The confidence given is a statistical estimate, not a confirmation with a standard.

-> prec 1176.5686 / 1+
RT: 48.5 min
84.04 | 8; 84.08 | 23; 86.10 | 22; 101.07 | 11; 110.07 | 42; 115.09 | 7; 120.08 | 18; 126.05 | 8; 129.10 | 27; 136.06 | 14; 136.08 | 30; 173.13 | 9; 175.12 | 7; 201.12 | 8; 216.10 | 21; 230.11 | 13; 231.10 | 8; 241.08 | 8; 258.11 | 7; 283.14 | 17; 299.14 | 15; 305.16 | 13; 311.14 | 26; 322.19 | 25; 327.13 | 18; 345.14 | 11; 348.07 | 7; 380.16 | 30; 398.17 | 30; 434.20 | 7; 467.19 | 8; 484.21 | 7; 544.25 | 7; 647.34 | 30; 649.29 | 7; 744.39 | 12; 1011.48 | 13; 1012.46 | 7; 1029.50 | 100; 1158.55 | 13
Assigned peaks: 322.19 [y2], 1029.50 [y8], 311.14 [b2], 398.17 [b3], 1011.48 [b8], 649.29 [y5-NH3], 1012.46 [y8-NH3], 283.14 [a2], 1158.55 [p-H2O], 173.13 [int SI-CO], 201.12 [int SI], 216.10 [int SQ], 230.11 [int QE-CO], 258.11 [int QE], 345.14 [int SQE], 84.04 [immonium E-H2O], 86.10 [immonium L/I], 101.07 [immonium Q], 120.08 [immonium F], 136.08 [immonium Y]
Peptide call: FYSISQERF (prob. 0.99)
Molecular formula: C55H77N13O16 | Error: +0.2 ppm | Bonds covered: 5 of 8 | Protein match: Cytochrome c oxidase assembly factor 3 homolog, mitochondrial (COA3, Q9Y2R0) | Protein positions: 76-84 | Organism: Homo sapiens | Neutral mass: 1175.561 Da

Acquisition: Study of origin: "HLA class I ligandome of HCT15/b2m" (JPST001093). Taxonomy: Homo sapiens. The peptides under study were measured in the absence of a protease digestion step. These spectra were measured on Q Exactive.